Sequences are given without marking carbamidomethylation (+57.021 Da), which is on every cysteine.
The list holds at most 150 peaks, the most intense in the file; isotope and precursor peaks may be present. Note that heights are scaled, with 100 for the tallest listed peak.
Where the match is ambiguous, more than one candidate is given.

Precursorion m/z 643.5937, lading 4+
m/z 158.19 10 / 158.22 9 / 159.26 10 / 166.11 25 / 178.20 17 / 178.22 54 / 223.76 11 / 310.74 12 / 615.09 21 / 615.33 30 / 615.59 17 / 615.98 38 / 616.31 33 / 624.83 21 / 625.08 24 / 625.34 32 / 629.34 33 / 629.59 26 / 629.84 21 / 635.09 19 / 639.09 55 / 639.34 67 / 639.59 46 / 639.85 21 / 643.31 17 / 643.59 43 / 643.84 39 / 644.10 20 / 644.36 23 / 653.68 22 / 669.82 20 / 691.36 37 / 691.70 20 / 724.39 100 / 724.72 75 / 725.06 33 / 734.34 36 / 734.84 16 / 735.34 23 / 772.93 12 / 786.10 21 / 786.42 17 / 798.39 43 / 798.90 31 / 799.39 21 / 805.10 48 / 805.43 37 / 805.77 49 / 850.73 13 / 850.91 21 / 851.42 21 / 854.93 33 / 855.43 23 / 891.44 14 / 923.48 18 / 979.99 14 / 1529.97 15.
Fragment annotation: 166.11: y2++, 615.98: y14+++, 616.31: y14+++ isotope, 629.34: y19++++, 629.59: y19++++ isotope, 629.84: y19++++ 2nd isotope, 639.09: p-H2O++++, 639.34: p-NH3++++, 639.59: p-NH3++++ isotope, 639.85: p-NH3++++ 2nd isotope, 643.59: p++++, 643.84: p++++ isotope, 644.10: p++++ 2nd isotope, 653.68: y15+++, 669.82: y10++, 691.36: y16+++, 691.70: y16+++ isotope, 724.39: y17+++, 724.72: y17+++ isotope, 725.06: y17+++ 2nd isotope, 734.34: y11++, 734.84: y11++ isotope, 735.34: y11++ 2nd isotope, 798.39: y12++, 798.90: y12++ isotope, 799.39: y12++ 2nd isotope, 805.10: y18+++, 805.43: y18+++ isotope, 805.77: y18+++ 2nd isotope, 854.93: y13++, 855.43: y13++ isotope, 923.48: y14++, 979.99: y15++
Sequence: GTK[GG]VILHLKEDQTEYLEERR, probability 99%
Modified residues: a diglycine remnant of ubiquitin on K3 | Calculated monoisotopic mass: 2570.3453 Da | Error: +0.2 ppm | Bond coverage: 11 of 19 | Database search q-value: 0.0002 | Precursor neutral mass: 2570.346 Da | Order taken from the database: D11-E18

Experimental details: The biological material was derived from Homo sapiens. Sample details: strain: HEK293T; material: cells; genotype: mysterin ATPase mutant (K2426A/K2775A) overexpression; extract: K-ε-GG ubiquitin remnant peptide enrichment. Peptides were generated by digestion with trypsin. The fragmentation method was HCD, and the measurements were made on Orbitrap Fusion Lumos.